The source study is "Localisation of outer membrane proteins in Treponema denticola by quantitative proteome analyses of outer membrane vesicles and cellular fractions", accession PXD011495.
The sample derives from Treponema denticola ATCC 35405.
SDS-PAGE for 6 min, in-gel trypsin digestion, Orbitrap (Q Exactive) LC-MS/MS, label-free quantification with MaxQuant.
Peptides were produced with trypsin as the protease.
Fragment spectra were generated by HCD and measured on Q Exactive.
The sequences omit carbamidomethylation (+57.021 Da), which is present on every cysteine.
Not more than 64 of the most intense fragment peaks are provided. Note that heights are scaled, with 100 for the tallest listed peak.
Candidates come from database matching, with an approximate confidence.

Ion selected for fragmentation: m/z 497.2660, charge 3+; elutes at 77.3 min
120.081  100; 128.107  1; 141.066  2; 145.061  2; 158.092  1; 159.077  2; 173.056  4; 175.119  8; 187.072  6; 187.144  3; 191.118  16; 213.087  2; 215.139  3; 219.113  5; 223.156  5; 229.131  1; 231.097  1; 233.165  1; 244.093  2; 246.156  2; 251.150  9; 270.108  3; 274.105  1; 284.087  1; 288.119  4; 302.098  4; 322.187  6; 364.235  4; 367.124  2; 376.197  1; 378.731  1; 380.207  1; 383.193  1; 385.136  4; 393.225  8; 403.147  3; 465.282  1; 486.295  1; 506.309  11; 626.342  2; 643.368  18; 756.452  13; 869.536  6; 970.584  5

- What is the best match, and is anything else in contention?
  {"FADGETLLHIFAR": 0.99}

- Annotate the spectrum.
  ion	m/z
imm(F)	120.08
int(DG-CO)	145.06
y1-NH3	158.09
int(AD-CO)	159.08
int(DG)	173.06
y1	175.12
int(AD)	187.07
int(TL-CO)	187.14
a2	191.12
int(ET-H2O)	213.09
int(TL)	215.14
b2	219.11
int(LH-CO)	223.16
y2-NH3	229.13
int(ET)	231.10
int(ADG)	244.09
y2	246.16
int(LH)	251.15
int(GET-H2O)	270.11
int(DGE-H2O)	284.09
int(GET)	288.12
int(DGE)	302.10
y5^2	322.19
int(LLH)	364.24
y3-NH3	376.20
y6^2	378.73
y3	393.23
int(DGET)	403.15
int(TLLH)	465.28
y4	506.31
y5-NH3	626.34
y5	643.37
y6	756.45
y7	869.54
y8	970.58

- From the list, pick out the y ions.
  y1, y2, y3, y4, y5, y6, y7 and y8.

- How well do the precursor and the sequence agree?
  Calculated m/z 497.2648 implies an error of +2.5 ppm.

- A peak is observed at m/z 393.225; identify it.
  It is y3 at m/z 393.225: the last 3 residues (FAR), charge 1+.

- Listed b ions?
  b2.